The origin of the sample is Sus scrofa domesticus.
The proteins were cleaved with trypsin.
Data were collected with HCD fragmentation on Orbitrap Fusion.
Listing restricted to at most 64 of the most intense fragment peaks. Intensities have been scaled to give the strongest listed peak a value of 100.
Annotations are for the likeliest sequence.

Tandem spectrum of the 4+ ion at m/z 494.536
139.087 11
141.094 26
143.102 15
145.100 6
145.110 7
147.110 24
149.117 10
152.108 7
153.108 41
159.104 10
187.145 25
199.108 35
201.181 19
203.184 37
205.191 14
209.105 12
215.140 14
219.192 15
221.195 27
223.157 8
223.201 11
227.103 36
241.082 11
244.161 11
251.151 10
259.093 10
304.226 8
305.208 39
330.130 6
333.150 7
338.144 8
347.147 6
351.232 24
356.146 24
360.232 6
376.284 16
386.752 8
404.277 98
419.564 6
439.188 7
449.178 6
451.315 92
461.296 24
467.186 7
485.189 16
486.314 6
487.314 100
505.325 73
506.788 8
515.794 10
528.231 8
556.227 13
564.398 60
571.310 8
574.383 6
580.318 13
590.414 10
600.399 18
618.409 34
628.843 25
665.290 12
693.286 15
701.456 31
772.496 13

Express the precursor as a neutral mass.
1974.115 Da [(m/z − 1.00728) × 4].

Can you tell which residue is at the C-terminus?
Lysine [K].

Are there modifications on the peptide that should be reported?
Yes, it is modified: an iTRAQ 8-plex tag on the N-terminus and an iTRAQ 8-plex tag on K12.

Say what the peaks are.
y1 (451.315), y2 (564.398), y3 (701.456), y3++ (351.232), y4 (772.496), y4++ (386.752), y6++ (515.794), y7++ (580.318), y8++ (628.843), y8+++ (419.564), b1 (404.277), b2 (505.325), b3 (618.409), y6-H2O++ (506.788), y7-H2O++ (571.310), b2-H2O (487.314), b3-H2O (600.399), a1 (376.284), a3 (590.414), internal TL-CO (187.145), internal TP (199.108), internal TL (215.140), internal PE (227.103), internal EE-H2O (241.082), internal HL (251.151), internal EE (259.093), internal EEA (330.130), internal EAH (338.144), internal PEE (356.146), internal EEAH (467.186), internal PEEE (485.189), internal PEEEA (556.227)

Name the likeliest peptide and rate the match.
#1 [+304.2054]-VTLTPEEEAHLK[+304.2054] (99%)